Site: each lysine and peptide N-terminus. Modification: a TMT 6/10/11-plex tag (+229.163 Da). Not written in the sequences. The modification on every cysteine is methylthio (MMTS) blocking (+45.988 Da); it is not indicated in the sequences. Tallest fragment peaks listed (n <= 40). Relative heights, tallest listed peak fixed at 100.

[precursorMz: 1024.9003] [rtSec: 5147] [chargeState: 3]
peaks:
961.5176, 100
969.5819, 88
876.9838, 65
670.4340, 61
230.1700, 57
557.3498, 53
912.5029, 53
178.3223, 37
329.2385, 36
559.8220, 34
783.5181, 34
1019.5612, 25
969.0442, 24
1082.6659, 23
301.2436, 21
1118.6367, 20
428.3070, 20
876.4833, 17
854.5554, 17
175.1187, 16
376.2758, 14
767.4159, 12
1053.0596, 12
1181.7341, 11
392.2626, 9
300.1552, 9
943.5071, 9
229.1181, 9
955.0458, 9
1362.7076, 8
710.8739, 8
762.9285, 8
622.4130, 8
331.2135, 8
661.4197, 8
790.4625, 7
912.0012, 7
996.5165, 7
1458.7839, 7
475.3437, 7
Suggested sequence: VVELLADIVQNSSLEDSQIEKER
Match probability: 0.99
Other candidates: none
Modified residues: only the fixed ones | Molecular formula: C127[13C]8H228N32[15N]2O46 | Error: +1.1 ppm | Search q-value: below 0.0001 | From protein: Cytochrome b-c1 complex subunit 1, mitochondrial (Uqcrc1, Q9CZ13) | Position in protein: 143-165 | Order taken from the database: Q10-L14, E15-D16, S17-I19, K21-E22
Peak identities:
  969.5819 b7
  670.4340 b4
  230.1700 cleaved tag
  557.3498 b3
  329.2385 b1
  559.8220 y7 2+
  783.5181 b5
  1082.6659 b8
  301.2436 a1
  1118.6367 y7
  428.3070 b2
  854.5554 b6
  175.1187 y1
  1181.7341 b9
  300.1552 int LAD
  229.1181 int VE
  1362.7076 y9
  331.2135 y3 2+
  661.4197 y3
  790.4625 y4

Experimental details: Organism(s): Mus musculus. Sample conditions: strain: C57BL/6J; material: quadriceps muscle; extract: TiO2 phosphopeptide enrichment (acetyl-lysine flow-through); sex: male; mixed groups: young, aged, aged + Corylin, pooled reference. Cleavage enzyme: trypsin. The measurements were made on Orbitrap Fusion Lumos.